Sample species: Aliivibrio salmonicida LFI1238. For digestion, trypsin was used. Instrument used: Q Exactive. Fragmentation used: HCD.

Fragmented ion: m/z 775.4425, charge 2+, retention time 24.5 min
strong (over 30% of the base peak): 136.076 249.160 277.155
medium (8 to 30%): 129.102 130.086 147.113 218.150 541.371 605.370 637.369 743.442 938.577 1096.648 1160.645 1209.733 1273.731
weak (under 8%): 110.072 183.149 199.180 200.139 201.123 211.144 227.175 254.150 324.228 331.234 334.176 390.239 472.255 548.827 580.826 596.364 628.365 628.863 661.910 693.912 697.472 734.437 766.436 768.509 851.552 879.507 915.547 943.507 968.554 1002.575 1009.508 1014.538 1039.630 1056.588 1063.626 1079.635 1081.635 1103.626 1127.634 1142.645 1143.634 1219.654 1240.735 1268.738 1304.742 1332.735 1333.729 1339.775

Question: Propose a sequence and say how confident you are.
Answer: YLLGTSM[Oxidation]ARPIIAK (0.99)

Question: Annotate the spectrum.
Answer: 129.102 y1-H2O, 130.086 y1-NH3, 136.076 Imm-Y, 147.113 y1, 183.149 internal PI-CO, 199.180 internal LL-CO, 200.139 y2-H2O, 201.123 y2-NH3, 211.144 internal PI, 218.150 y2, 227.175 internal LL, 249.160 a2, 277.155 b2, 324.228 internal PII, 331.234 y3, 390.239 b3, 541.371 y5, 548.827 y11-CH4SO 2+, 580.826 y11 2+, 605.370 y12-CH4SO 2+, 628.365 y12-H2O 2+, 628.863 y12-H2O 2+ 13C, 637.369 y12 2+, 661.910 y13-CH4SO 2+, 693.912 y13 2+, 697.472 y6, 743.442 prec-CH4SO 2+, 766.436 prec-H2O 2+, 768.509 y7, 851.552 y8-CH4SO, 915.547 y8, 938.577 y9-CH4SO, 1002.575 y9, 1009.508 b9, 1039.630 y10-CH4SO, 1096.648 y11-CH4SO, 1103.626 y10, 1142.645 y11-H2O, 1160.645 y11, 1209.733 y12-CH4SO, 1219.654 b11, 1268.738 b12-CH4SO, 1273.731 y12, 1304.742 a12, 1332.735 b12, 1333.729 b12 13C, 1339.775 b13-CH4SO

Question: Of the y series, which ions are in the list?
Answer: y1, y2, y3, y5, y6, y7, y8, y9, y10, y11, y12 and y13.

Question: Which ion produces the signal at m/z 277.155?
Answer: m/z 277.155 is b2: the first 2 residues (YL), charge 1+.

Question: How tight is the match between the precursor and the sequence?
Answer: The calculated value is m/z 775.4422, and the resulting error is +0.4 ppm.